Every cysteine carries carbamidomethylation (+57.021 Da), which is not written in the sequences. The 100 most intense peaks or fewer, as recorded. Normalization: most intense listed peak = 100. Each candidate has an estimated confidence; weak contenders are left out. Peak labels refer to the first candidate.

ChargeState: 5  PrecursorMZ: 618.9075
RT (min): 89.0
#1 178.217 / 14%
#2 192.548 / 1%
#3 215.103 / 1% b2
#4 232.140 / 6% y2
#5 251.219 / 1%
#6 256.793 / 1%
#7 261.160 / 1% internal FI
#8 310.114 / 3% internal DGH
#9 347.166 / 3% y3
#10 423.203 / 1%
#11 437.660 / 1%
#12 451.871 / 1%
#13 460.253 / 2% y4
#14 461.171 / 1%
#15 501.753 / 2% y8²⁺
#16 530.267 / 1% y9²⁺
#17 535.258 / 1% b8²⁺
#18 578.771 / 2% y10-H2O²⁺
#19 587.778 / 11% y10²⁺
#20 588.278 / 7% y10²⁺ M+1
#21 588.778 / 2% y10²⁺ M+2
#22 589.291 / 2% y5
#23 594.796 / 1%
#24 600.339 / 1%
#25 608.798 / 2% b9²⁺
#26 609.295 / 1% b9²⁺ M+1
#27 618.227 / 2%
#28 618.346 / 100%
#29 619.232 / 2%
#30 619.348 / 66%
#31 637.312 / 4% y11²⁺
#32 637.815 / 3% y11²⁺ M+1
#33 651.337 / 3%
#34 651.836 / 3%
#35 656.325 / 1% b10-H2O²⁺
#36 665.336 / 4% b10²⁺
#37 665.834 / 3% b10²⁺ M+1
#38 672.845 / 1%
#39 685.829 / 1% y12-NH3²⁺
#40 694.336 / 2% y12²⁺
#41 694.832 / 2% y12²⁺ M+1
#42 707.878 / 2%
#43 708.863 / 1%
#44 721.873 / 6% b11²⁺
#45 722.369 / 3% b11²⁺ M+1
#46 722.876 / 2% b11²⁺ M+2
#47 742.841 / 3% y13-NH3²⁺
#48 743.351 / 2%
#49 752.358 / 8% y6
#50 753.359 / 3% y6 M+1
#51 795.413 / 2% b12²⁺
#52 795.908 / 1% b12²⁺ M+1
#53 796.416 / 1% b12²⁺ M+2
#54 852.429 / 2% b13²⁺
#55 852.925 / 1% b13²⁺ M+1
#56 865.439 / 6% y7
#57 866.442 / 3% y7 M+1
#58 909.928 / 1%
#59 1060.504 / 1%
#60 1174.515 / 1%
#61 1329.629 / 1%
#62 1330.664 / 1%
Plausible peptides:
* VDDK[+114.0429]VNFHFILFNNVDGHLYELDGR (prob. 99%)
Modifications: a diglycine remnant of ubiquitin on K4; Theoretical neutral mass: 3089.4995 Da; Mass error: +0.5 ppm; Protein match: Ubiquitin carboxyl-terminal hydrolase isozyme L1 (UCHL1, P09936); Protein positions: 154-178; Species: Homo sapiens; Precursor neutral mass: 3089.501 Da; Stretches of unproven order: V1-D2, D3-H8, G24-R25

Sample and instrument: The biological material was derived from Homo sapiens. Sample details: strain: HEK293T; material: cells; extract: K-ε-GG ubiquitin remnant peptide enrichment. Protein digestion was performed with trypsin. Acquired on Orbitrap Fusion Lumos with HCD.